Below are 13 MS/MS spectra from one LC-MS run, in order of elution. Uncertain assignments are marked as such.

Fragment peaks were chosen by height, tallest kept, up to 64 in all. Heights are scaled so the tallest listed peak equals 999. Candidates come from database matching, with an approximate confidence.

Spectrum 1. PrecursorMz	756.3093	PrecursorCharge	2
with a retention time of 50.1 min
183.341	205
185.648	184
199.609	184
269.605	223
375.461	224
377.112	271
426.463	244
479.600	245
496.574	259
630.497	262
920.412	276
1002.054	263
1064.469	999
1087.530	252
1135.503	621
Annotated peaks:
- 377.112: b3
- 920.412: y7
- 1064.469: y9
- 1135.503: y10
Top candidate: DNM[Oxidation]AGSEEEMVQR
Est. probability: 0.90
Next best: nothing close
Modifications: oxidation on M3 | Backbone bonds with an ion: 3 of 12 | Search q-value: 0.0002 | Source protein: Protein translocase subunit SecA (secA, Q8KD18) | Species: Chlorobaculum tepidum | Order taken from the database: D1-M3, G5-S6, E7-R13

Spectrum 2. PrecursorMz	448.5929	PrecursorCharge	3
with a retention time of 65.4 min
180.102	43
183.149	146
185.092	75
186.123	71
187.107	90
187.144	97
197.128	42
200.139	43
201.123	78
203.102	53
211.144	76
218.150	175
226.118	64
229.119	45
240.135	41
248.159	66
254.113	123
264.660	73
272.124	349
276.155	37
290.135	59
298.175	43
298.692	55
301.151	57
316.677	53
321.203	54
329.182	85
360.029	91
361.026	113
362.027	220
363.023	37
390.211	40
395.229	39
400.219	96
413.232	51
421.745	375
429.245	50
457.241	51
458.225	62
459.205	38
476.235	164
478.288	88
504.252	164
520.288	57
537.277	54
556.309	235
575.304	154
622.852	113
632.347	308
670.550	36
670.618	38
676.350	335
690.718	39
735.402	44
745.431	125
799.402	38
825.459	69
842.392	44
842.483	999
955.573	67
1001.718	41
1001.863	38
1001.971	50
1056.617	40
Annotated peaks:
- 187.107: b2
- 272.124: STT-H2O internal
- 290.135: STT internal
- 316.677: y5++
- 390.211: y3
- 413.232: y7-NH3++
- 421.745: y7++
- 478.288: y8++
- 504.252: y4
- 622.852: y11++
- 632.347: y5
- 745.431: y6
- 825.459: y7-NH3
- 842.483: y7
- 955.573: y8
- 1056.617: y9
Top candidate: VSTTLPIKNTNR
Est. probability: 0.99
Next best: nothing close
Modifications: none | Backbone bonds with an ion: 9 of 11 | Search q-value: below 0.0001 | Source protein: Glutamate synthase [NADPH] large chain (gltB, Q8KFC6) | Species: Chlorobaculum tepidum | Order taken from the database: T10-R12

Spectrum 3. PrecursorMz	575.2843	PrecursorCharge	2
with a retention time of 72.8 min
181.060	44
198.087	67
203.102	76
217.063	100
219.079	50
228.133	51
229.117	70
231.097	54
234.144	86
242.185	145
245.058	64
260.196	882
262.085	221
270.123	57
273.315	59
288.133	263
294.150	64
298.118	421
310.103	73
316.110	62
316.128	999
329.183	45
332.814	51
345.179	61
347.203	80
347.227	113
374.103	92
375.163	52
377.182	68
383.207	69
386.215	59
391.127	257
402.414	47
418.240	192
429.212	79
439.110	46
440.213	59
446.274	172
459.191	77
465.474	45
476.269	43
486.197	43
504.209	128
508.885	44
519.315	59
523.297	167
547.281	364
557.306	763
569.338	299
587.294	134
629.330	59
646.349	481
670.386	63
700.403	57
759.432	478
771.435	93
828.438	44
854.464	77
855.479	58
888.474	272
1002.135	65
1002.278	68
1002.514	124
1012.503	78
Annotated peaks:
- 198.087: b2-CH4SO
- 245.058: b2-NH3
- 262.085: b2
- 347.203: y3
- 374.103: b3-NH3
- 391.127: b3
- 418.240: y4
- 440.213: b4-CH4SO
- 486.197: b4-H2O
- 504.209: b4
- 547.281: y5
- 646.349: y6
- 759.432: y7
- 888.474: y8
- 1002.514: y9
Top candidate: M[Oxidation]NELVEAATR
Est. probability: 0.99
Next best: nothing close
Modifications: oxidation on M1 | Backbone bonds with an ion: 7 of 9 | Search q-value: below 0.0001 | Source protein: Chaperone protein HtpG (htpG, Q8KE61) | Species: Chlorobaculum tepidum | Order taken from the database: A8-R10

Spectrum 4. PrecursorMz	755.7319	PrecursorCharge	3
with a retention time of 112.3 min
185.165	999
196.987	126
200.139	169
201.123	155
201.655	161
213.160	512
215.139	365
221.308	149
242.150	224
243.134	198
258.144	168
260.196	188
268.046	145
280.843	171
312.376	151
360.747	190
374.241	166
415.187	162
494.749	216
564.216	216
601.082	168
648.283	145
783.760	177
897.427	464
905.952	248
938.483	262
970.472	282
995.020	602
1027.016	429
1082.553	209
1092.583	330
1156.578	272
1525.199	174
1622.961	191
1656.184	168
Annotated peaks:
- 185.165: a2
- 213.160: b2
- 260.196: y2
- 374.241: y3
- 905.952: y15++
- 970.472: y16++
- 995.020: y17-CH4SO++
- 1027.016: y17++
Top candidate: VILEEEYAAKREEM[Oxidation]LANIK
Est. probability: 0.90
Next best: nothing close
Modifications: oxidation on M14 | Backbone bonds with an ion: 5 of 18 | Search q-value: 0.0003 | Source protein: 30S ribosomal protein S1 (rpsA, Q8KFN4) | Species: Chlorobaculum tepidum | Order taken from the database: V1-I2, E5-A16, I18-K19

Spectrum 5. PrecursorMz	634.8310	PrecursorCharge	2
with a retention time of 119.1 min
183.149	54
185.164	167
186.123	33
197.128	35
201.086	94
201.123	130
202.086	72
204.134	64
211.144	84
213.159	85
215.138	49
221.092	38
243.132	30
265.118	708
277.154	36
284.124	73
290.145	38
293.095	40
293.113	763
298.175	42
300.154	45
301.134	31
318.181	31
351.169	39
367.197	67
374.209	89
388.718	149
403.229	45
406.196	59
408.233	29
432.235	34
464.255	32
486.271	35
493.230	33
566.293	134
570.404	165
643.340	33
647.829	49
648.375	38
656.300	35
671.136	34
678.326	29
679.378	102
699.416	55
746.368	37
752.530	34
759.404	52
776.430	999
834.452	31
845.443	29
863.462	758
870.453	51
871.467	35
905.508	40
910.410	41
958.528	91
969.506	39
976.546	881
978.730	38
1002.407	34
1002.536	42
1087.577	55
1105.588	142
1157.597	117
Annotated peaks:
- 183.149: PL-CO internal
- 201.123: LS internal
- 211.144: PL internal
- 215.138: EL-CO internal
- 243.132: EL internal
- 265.118: a2
- 277.154: LY internal
- 290.145: y2
- 293.113: b2
- 298.175: LSP internal
- 374.209: PLY internal
- 388.718: y6++
- 403.229: y3
- 406.196: b3
- 432.235: y7++
- 493.230: b4
- 566.293: y4
- 679.378: y5
- 759.404: y6-NH3
- 776.430: y6
- 863.462: y7
- 958.528: y8-H2O
- 976.546: y8
- 1087.577: y9-H2O
- 1105.588: y9
Top candidate: YELSPLYIDR
Est. probability: 0.99
Next best: nothing close
Modifications: none | Backbone bonds with an ion: 8 of 9 | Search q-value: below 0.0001 | Source protein: D-alanine--D-alanine ligase (ddl, Q8KCR8) | Species: Chlorobaculum tepidum | Order taken from the database: D9-R10

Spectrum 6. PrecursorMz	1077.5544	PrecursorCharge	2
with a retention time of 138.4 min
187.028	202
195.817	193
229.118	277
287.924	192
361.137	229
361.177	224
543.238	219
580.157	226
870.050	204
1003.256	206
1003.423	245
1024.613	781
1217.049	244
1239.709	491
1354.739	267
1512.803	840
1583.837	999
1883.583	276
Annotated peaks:
- 229.118: b2
- 361.137: GTDS internal
- 1024.613: y9
- 1239.709: y12
- 1354.739: y13
- 1512.803: y15
- 1583.837: y16
Top candidate: VEENVAGTDSGAPVAVLEQLR
Est. probability: 0.90
Next best: nothing close
Modifications: none | Backbone bonds with an ion: 6 of 20 | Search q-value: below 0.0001 | Source protein: DNA polymerase III subunit gamma/tau (dnaZX, Q8KCT6) | Species: Chlorobaculum tepidum | Order taken from the database: V1-E2, E3-V5, G7-T8, S10-A12, P13-R21

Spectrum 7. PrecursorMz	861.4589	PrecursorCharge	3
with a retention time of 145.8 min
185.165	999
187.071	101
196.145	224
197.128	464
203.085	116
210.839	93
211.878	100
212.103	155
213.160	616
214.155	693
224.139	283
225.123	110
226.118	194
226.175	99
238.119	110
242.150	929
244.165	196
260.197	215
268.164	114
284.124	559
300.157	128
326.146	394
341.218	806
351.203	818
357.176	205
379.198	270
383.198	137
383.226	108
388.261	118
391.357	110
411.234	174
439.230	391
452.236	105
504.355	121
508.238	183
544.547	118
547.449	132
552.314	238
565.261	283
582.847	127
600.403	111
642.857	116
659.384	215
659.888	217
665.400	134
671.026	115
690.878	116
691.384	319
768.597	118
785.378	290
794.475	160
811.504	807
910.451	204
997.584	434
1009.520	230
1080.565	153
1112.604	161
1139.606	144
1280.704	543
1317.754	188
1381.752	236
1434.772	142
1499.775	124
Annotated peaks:
- 185.165: a2
- 213.160: b2
- 260.197: y2
- 284.124: PAD internal
- 326.146: PNN internal
- 341.218: b3
- 439.230: PNNL internal
- 552.314: PNNLL internal
- 600.403: y5
- 665.400: PNNLLI internal
- 794.475: y7-NH3
- 811.504: y7
- 997.584: y8
- 1112.604: y9
- 1280.704: y11
- 1434.772: y13-CH4SO
Top candidate: VLQISDSNKVAM[Oxidation]PADWPNNLLIK
Est. probability: 0.90
Next best: nothing close
Modifications: oxidation on M12 | Backbone bonds with an ion: 8 of 22 | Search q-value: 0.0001 | Source protein: Peroxiredoxin (CT1747, Q8KBN8) | Species: Chlorobaculum tepidum | Order taken from the database: V1-L2, I4-M12, P13-A14, P17-N18, N19-L21, I22-K23

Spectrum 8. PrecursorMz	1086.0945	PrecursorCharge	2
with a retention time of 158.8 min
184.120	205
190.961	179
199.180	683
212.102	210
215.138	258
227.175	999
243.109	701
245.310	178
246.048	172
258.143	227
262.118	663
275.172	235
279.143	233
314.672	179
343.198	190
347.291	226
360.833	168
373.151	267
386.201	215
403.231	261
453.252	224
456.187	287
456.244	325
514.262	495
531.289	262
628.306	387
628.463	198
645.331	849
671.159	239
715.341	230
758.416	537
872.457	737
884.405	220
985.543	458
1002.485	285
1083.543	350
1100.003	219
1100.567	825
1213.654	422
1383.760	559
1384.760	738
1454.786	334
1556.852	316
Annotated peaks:
- 199.180: a2
- 227.175: b2
- 243.109: NQ internal
- 258.143: y2-NH3
- 262.118: FN internal
- 275.172: y2
- 343.198: TAGL internal
- 386.201: y3-NH3
- 403.231: y3
- 456.244: IDLN internal
- 514.262: y4-NH3
- 531.289: y4
- 628.306: y5-NH3
- 645.331: y5
- 758.416: y6
- 872.457: y7
- 985.543: y8
- 1083.543: y9-NH3
- 1100.567: y9
- 1213.654: y10
- 1383.760: y12
- 1384.760: y12 iso1
- 1454.786: y13
Top candidate: ILFNQTAGLIDLNLNQQQK
Est. probability: 0.99
Next best: nothing close
Modifications: none | Backbone bonds with an ion: 12 of 18 | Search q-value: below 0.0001 | Source protein: Peptidase, M16 family (CT1548, Q8KC77) | Species: Chlorobaculum tepidum | Order taken from the database: F3-T6, G8-L9, Q18-K19

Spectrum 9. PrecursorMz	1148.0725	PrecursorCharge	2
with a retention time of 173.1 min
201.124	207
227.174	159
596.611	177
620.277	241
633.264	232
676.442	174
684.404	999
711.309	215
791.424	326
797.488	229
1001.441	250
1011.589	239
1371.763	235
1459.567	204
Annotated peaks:
- 201.124: TV internal
- 227.174: II internal
- 633.264: b6
- 684.404: y6
- 797.488: y7
- 1011.589: y9
Top candidate: STTVEDVEYM[Oxidation]LDVLPGIIER
Est. probability: 0.60
Next best: none of these, probability 0.40

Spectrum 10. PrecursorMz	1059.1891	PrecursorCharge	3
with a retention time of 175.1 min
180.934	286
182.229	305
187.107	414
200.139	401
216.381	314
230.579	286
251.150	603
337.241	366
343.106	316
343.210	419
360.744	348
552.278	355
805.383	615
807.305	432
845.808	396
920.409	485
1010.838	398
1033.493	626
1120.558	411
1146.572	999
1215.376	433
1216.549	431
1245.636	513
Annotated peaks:
- 251.150: b2
- 343.210: y3
- 805.383: y7
- 920.409: y8
- 1033.493: y9
- 1120.558: b10
- 1146.572: y10
- 1245.636: y11
Top candidate: IHGDYHLGQVLYTGNDFVILDFEGEPAR
Est. probability: 0.90
Next best: nothing close
Modifications: none | Backbone bonds with an ion: 8 of 27 | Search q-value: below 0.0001 | Source protein: Maltokinase (treS, Q8KAR7) | Species: Chlorobaculum tepidum | Order taken from the database: I1-H2, G3-V10, L11-F17, F22-E25, P26-R28

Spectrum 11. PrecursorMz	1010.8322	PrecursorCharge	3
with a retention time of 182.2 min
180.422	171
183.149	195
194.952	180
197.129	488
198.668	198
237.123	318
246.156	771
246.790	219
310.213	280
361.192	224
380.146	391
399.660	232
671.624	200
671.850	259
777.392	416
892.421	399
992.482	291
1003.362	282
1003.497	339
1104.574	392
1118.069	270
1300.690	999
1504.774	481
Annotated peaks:
- 197.129: PV internal
- 237.123: a2
- 246.156: y2
- 310.213: PVI internal
- 380.146: b3
- 777.392: y7
- 892.421: y8
- 1104.574: y10
- 1300.690: y12
- 1504.774: y14
Top candidate: TYDVM[Oxidation]LDAASTALSAGFPVIVDATFPDAR
Est. probability: 0.90
Next best: nothing close
Modifications: oxidation on M5 | Backbone bonds with an ion: 7 of 28 | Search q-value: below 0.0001 | Source protein: Aminoglycoside phosphotransferase domain-containing protein (CT0831, Q8KE59) | Species: Chlorobaculum tepidum | Order taken from the database: T1-D3, V4-A15, G16-F17, P18-V19, I20-V21, A23-D27, A28-R29

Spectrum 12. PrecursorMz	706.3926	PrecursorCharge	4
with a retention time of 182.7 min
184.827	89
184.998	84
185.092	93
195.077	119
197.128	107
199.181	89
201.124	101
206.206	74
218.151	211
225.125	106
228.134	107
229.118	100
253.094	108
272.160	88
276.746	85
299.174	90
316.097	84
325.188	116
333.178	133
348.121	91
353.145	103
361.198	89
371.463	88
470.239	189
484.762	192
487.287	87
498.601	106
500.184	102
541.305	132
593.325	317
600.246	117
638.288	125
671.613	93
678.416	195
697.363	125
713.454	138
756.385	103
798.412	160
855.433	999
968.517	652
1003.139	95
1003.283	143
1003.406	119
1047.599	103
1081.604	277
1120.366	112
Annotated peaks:
- 201.124: y2-NH3
- 218.151: y2
- 228.134: NL internal
- 253.094: HD internal
- 272.160: SAI internal
- 299.174: GLQ internal
- 333.178: y3
- 470.239: y4
- 484.762: y9++
- 541.305: b5
- 697.363: y6
- 798.412: y7
- 855.433: y8
- 968.517: y9
- 1047.599: y21++
- 1081.604: y10
Top candidate: LGLQEGMAASAIIKASTVILGTNLHDAK
Est. probability: 0.90
Next best: nothing close
Modifications: none | Backbone bonds with an ion: 10 of 27 | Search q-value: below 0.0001 | Source protein: Molybdenum-pterin-binding protein (CT1765, Q8KBM1) | Species: Chlorobaculum tepidum | Order taken from the database: L1-E5, G6-M7, A8-V18, N23-L24, A27-K28

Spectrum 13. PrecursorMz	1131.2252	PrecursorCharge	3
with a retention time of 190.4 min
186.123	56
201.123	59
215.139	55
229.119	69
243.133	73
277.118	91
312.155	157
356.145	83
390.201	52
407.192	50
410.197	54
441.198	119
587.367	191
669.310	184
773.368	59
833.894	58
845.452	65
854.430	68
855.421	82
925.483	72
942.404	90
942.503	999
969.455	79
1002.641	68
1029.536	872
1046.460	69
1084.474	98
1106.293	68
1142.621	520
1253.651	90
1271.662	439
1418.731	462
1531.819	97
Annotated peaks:
- 186.123: GK internal
- 201.123: SL internal
- 215.139: EL-CO internal
- 229.119: LD internal
- 243.133: EL internal
- 277.118: FE internal
- 312.155: PVD internal
- 356.145: PEE internal
- 390.201: LFE internal
- 441.198: PVDE internal
- 587.367: y4
- 669.310: PVDELD internal
- 845.452: y6
- 925.483: y7-NH3
- 942.503: y7
- 1029.536: y8
- 1142.621: y9
- 1253.651: y10-H2O
- 1271.662: y10
- 1418.731: y11
- 1531.819: y12
Top candidate: MTGSSLLDDGKPVDELDSLFELSPEEWLLR
Est. probability: 0.90
Next best: nothing close
Modifications: none | Backbone bonds with an ion: 8 of 29 | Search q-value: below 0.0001 | Source protein: Glycosyl hydrolase, family 65 (CT0838, Q8KE52) | Species: Chlorobaculum tepidum | Order taken from the database: M1-S18, W27-R30

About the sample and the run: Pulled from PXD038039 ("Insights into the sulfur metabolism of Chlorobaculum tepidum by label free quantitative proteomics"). The sample material stems from Chlorobaculum tepidum TLS. Recorded for this sample: material: whole cell lysate; time: 40 hours post incubation. Protein digestion was performed with trypsin. For these spectra the fragmentation method was HCD.